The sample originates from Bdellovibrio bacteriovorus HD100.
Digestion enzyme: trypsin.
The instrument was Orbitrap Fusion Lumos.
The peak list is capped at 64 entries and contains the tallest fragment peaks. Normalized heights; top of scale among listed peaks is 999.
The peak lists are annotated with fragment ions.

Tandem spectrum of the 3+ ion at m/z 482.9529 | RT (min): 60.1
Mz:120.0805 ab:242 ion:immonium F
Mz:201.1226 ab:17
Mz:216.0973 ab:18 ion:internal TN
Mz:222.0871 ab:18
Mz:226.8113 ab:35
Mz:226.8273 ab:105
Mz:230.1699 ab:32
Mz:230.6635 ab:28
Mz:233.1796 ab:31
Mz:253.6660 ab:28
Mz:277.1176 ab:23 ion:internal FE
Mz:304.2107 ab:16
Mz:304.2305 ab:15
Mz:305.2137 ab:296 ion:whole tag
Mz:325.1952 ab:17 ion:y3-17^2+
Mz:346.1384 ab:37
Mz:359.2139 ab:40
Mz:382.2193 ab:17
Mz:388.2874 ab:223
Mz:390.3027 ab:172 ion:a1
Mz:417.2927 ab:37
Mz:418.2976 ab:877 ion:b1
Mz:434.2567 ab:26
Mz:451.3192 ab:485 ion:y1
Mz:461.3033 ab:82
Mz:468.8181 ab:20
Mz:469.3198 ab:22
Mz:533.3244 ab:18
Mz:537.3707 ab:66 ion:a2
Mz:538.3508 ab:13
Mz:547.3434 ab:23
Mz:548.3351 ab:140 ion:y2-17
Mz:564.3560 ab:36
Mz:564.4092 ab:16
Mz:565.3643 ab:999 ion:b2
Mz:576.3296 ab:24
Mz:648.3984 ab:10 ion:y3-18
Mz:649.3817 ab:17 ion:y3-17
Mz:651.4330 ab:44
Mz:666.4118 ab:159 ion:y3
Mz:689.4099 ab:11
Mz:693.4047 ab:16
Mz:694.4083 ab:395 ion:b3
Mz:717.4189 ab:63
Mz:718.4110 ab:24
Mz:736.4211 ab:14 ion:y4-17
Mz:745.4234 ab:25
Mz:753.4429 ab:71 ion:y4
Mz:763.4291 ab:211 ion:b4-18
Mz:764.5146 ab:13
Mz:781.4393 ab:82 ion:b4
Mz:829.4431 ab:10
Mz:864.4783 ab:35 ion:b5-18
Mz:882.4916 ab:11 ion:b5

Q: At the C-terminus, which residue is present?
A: Lysine [K].

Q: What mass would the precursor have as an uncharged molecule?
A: Applying (m/z − 1.00728) × 3 yields 1445.837 Da.

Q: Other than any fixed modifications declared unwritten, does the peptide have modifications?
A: Yes, this peptide carries a TMTpro tag on the N-terminus and a TMTpro tag on K7.

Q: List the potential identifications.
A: [TMTpro]-IFESTNK[TMTpro] (99%)

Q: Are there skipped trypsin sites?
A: The peptide contains none.

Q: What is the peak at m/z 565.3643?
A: m/z 565.3643 is b2: the first 2 residues (IF), charge 1+.

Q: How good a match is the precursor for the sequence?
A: The calculated m/z equals 482.9531; accordingly, the error equals -0.5 ppm.

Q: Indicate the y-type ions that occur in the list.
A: y1, y3 and y4.